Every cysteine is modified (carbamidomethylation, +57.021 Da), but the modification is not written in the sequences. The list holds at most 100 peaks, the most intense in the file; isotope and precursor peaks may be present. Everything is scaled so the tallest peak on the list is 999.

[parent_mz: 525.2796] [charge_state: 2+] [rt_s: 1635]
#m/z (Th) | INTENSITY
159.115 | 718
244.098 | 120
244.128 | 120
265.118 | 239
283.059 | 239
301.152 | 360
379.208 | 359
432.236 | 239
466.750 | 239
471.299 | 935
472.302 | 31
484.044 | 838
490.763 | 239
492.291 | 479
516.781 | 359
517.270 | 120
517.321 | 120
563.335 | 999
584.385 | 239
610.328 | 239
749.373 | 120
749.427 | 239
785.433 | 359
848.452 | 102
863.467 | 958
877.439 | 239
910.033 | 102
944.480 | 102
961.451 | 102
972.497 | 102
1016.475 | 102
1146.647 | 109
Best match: SVNWAIFGR, almost certain, 99%
Bond coverage: 5 of 8; Measured neutral mass: 1048.545 Da
Marked peaks:
379.21  y3
492.29  y4
563.34  y5
749.43  y6
863.47  y7
432.24  y7^2+
301.15  b3
159.12  a2

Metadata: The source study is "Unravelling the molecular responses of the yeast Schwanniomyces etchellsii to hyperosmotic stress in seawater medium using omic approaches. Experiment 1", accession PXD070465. Recorded for this sample: organism: Schwanniomyces etchellsii; strain: CECT 11406; material: yeast cells. For digestion, trypsin was used. Data acquired on TripleTOF 6600+.